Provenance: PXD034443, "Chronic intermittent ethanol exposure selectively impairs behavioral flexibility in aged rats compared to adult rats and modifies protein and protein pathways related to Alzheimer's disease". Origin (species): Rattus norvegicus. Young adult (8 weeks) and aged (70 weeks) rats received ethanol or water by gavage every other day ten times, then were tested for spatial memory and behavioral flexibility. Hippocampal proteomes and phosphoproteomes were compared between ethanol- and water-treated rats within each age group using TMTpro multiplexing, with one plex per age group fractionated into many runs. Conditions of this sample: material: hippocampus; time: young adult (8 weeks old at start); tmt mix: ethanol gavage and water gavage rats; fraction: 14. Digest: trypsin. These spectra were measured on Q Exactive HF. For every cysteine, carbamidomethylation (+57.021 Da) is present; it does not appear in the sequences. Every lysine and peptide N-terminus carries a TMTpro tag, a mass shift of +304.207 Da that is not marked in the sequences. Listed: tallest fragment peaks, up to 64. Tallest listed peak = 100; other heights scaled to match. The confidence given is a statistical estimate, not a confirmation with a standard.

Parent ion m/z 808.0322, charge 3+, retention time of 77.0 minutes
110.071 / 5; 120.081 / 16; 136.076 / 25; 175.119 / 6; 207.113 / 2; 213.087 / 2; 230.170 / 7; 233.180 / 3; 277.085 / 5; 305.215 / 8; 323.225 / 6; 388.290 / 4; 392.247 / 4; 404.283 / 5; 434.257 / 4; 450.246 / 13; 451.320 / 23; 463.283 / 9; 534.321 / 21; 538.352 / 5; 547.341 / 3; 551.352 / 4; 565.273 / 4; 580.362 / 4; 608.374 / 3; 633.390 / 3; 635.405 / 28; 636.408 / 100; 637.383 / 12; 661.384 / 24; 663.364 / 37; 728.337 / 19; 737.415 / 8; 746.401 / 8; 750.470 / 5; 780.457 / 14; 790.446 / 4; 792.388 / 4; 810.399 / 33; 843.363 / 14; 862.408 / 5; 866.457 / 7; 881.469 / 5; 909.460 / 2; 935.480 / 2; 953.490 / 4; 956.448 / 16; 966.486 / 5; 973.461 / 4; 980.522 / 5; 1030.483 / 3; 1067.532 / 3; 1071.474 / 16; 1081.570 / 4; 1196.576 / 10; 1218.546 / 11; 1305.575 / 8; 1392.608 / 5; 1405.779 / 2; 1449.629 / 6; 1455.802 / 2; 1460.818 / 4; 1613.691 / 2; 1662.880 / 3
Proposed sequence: SAAEM[Oxidation]YGSSFDLDYDFQR [0.99]
Modifications: oxidation on M5
Theoretical neutral mass: 2421.0755 Da
Intensity explained: 47%
Bonds covered: 16 of 17
Source protein: Heterogeneous nuclear ribonucleoprotein C (Hnrnpc, G3V9R8)
Location: 100-117
Precursor neutral mass: 2421.075 Da
Matched peaks: {"b4+": 663.36, "b5+": 810.40, "imm(Y)": 136.08, "b3+": 534.32, "y5+": 728.34, "y8+": 1071.47, "y7+": 956.45, "imm(F)": 120.08, "y6+": 843.36, "y3+": 450.25, "y9+": 1218.55, "b2+": 463.28, "cleaved tag": 305.22, "y10+": 1305.58, "b5-CH4SO+": 746.40, "y1+": 175.12, "y12+": 1449.63, "y11+": 1392.61, "int(EM[Oxidation])": 277.09, "b7-CH4SO+": 966.49, "y4+": 565.27, "b1+": 392.25, "b5-H2O+": 792.39, "b6+": 973.46, "b7+": 1030.48, "b6-CH4SO+": 909.46}